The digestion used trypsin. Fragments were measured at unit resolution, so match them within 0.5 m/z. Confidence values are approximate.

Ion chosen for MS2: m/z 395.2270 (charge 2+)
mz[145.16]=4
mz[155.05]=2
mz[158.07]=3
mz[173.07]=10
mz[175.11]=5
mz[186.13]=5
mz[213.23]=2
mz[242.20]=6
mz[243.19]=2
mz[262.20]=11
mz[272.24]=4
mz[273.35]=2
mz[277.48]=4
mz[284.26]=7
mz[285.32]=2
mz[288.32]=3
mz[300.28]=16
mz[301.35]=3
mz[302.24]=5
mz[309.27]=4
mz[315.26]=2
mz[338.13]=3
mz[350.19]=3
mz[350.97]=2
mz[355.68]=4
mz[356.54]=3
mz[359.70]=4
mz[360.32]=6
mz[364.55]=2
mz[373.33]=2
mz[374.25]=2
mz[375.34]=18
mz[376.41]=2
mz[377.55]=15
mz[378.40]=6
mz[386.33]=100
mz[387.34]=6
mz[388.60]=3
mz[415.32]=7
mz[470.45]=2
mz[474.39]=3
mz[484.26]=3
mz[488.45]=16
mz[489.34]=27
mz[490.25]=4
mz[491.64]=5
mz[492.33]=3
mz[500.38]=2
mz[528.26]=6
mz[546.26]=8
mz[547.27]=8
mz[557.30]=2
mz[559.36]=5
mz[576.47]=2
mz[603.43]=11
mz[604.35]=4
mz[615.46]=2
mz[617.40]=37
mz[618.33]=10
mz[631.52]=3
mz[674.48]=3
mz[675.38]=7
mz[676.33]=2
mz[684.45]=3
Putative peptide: TAELLSR - weak, 45%; alternatively TAEIISR - weak, 45%
Mass alone cannot separate the I and L versions.
Annotated peaks (best match):
145.16	a2
155.05	b2-H2O
173.07	b2
175.11	y1
262.20	y2
284.26	b3-H2O
300.28	y5-H2O(2+)
302.24	b3
375.34	y3
376.41	y3 M+1
386.33	p-H2O(2+)
415.32	b4
488.45	y4
528.26	b5
615.46	b6
617.40	y5
618.33	y5 M+1